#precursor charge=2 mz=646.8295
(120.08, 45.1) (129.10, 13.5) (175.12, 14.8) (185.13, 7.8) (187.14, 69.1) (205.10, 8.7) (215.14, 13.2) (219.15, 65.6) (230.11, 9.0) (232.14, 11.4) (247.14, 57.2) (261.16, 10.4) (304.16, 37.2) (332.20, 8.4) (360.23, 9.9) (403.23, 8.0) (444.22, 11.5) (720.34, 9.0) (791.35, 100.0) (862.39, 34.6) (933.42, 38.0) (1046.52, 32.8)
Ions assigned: 175.12 y1 +R, 304.16 y2 +E, 791.35 y7, 862.39 y8 +A, 933.42 y9 +A, 1046.52 y10 +L, 247.14 b2 +VF, 360.23 b3 +L, 219.15 a2, 185.13 internal LA, 261.16 internal FL, 332.20 internal FLA, 120.08 F immonium
Candidates:
* VFLAAPTSSDER - 0.99
PTMs: none
Elemental formula: C56H89N15O20
Monoisotopic mass: 1291.6408 Da
Precursor mass error: +2.8 ppm
Cleavages seen: 6 of 11
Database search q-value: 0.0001
Neutral mass: 1291.644 Da

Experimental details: Species of origin: Microbacterium sp. Recorded for this sample: strain: HG3. Digestion enzyme: trypsin. Mass spectrometer: Q Exactive HF.